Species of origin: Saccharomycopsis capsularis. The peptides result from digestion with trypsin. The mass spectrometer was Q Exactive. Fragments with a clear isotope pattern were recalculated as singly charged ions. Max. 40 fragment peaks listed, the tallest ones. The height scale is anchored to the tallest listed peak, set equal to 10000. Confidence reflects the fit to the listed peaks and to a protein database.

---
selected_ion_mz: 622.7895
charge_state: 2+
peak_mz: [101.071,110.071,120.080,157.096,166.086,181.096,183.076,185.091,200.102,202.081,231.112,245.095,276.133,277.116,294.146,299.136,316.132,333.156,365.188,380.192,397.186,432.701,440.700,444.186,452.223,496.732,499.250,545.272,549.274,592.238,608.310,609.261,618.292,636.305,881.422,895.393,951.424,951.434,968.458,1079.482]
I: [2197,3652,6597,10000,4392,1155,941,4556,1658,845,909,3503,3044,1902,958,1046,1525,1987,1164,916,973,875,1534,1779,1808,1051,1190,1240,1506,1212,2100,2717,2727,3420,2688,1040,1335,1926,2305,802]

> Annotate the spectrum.
101.071 (Q immonium); 110.071 (H immonium); 120.080 (F immonium); 157.096 (a2); 166.086 (y1); 185.091 (b2); 200.102 (internal AQ); 202.081 (internal SN); 245.095 (internal PM[+15.9949]); 276.133 (y2-H2O); 277.116 (y2-NH3); 294.146 (y2); 299.136 (internal PSN); 316.132 (internal PM[+15.9949]A); 365.188 (y3); 440.700 (b8^2); 444.186 (internal PM[+15.9949]AQ); 452.223 (internal SNLH); 499.250 (b5); 545.272 (y5-CH4SO); 549.274 (internal PSNLH); 592.238 (y5-NH3); 608.310 (a6); 609.261 (y5); 618.292 (b6-H2O); 636.305 (b6); 951.434 (b9); 1079.482 (b10)

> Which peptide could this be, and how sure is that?
SPSNLHPM[+15.9949]AQF (0.85); alternatively SPSNLHP[+15.9949]MAQF (0.10)
The doubt is over which residue is modified.